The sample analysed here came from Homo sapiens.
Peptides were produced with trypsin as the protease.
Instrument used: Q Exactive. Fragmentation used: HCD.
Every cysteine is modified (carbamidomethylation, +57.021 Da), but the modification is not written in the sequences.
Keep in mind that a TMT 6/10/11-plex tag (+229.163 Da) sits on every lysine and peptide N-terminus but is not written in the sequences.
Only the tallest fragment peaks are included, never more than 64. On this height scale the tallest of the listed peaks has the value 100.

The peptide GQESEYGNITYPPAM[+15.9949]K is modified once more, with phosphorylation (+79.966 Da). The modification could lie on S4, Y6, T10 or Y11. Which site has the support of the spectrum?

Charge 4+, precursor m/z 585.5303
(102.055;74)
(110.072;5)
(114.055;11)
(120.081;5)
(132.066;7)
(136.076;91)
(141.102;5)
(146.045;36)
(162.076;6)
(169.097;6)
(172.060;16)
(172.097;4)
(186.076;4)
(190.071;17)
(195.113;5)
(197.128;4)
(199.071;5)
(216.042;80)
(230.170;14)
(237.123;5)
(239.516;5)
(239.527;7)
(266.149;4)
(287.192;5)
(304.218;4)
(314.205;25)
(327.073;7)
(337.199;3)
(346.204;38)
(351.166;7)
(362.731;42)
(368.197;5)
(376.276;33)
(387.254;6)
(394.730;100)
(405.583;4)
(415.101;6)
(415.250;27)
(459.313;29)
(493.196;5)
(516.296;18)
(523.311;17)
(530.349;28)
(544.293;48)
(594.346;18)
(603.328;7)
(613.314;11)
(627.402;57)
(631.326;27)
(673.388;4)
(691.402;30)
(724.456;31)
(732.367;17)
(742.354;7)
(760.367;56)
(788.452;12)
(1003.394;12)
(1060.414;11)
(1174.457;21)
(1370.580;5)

The modified site is Y6, giving GQESEY[+79.9663]GNITYPPAM[+15.9949]K. Evidence: b4 at 631.326 and b5 at 760.367. Fits Y6. Does not fit S4. Looking at b6 at 1003.394, b7 at 1060.414 and b8 at 1174.457, the match is with Y6, not with T10. On the basis of b6 at 1003.394, b7 at 1060.414 and b8 at 1174.457, the site that fits is Y6, not Y11.

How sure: 0.99
Fragment matches: 376.28 [y1 +K] | 523.31 [y2 +M[+15.9949]] | 594.35 [y3 +A] | 691.40 [y4 +P] | 346.20 [y4++] | 788.45 [y5 +P] | 394.73 [y5++] | 287.19 [b1 +G] | 415.25 [b2 +Q] | 544.29 [b3 +E] | 631.33 [b4 +S] | 760.37 [b5 +E] | 1003.39 [b6 +Y[+79.9663]] | 1060.41 [b7 +G] | 1174.46 [b8 +N] | 459.31 [y2-CH4SO] | 530.35 [y3-CH4SO] | 627.40 [y4-CH4SO] | 673.39 [y4-H2O] | 314.21 [y4-CH4SO++] | 724.46 [y5-CH4SO] | 362.73 [y5-CH4SO++] | 613.31 [b4-H2O] | 742.35 [b5-H2O] | 1370.58 [b10-H2O] | 387.25 [a2] | 516.30 [a3] | 603.33 [a4] | 732.37 [a5] | 141.10 [internal PA-CO] | 169.10 [internal PA] | 195.11 [internal PP] | 266.15 [internal PPA] | 415.10 [internal Y[+79.9663]GN] | 102.06 [imm E] | 136.08 [imm Y] | 216.04 [imm Y(ph)] | 230.17 [tag ion]